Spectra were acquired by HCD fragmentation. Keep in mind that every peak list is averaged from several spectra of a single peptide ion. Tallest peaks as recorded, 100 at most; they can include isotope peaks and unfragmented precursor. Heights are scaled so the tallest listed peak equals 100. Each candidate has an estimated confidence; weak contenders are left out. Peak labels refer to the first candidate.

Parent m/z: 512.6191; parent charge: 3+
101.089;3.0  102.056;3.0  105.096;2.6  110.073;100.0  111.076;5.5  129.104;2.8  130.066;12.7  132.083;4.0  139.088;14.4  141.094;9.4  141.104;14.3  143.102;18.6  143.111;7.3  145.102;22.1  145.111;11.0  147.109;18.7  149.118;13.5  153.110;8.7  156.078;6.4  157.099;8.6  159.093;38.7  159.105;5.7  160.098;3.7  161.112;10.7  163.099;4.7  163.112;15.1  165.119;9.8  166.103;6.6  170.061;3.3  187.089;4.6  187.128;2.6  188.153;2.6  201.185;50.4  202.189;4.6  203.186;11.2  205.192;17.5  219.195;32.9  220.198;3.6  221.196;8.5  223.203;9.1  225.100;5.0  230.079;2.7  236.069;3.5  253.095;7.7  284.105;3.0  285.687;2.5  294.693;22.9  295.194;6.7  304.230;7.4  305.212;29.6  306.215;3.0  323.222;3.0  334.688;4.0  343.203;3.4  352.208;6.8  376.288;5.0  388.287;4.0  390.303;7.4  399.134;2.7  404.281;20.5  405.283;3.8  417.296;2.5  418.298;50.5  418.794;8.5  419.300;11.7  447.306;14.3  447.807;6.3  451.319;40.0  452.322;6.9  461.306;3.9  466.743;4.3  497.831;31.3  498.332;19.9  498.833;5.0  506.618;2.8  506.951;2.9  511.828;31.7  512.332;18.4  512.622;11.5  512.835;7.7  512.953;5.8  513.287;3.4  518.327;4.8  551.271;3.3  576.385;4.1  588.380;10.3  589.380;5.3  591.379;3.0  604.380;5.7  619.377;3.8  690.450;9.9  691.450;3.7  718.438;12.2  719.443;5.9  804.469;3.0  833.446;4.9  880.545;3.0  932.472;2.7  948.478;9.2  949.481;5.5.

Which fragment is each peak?
451.319 (y1 +K[iTRAQ8plex]), 588.380 (y2 +H), 294.693 (y2^2+), 352.208 (y3^2+ +D), 932.472 (y5 +ND), 466.743 (y5^2+), 418.298 (b1 +[iTRAQ8plex]-L), 604.380 (b2 +W), 833.446 (b4 +ND), 948.478 (b5 +D), 343.203 (y3-H2O^2+), 551.271 (y6-NH3^2+), 390.303 (a1), 576.385 (a2), 506.618 (precursor-H2O^3+), 506.951 (precursor-NH3^3+), 512.622 (precursor^3+), 110.073 (immonium H), 159.093 (immonium W), 305.212 (cleaved tag), 111.076 (immonium H 13C), 160.098 (immonium W 13C), 295.194 (y2^2+ 13C), 306.215 (cleaved tag 13C), 419.300 (b1 13C), 452.322 (y1 13C), 512.953 (precursor^3+ 13C), 513.287 (precursor^3+ 13C2), 589.380 (y2 13C), 949.481 (b5 13C)

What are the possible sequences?
[iTRAQ8plex]-LWNDDHK[iTRAQ8plex]
Estimated probability: 0.99
Other possibilities: none close

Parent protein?
Methylglyoxal reductase DkgA (dkgA, Q46857), residues 77 to 83.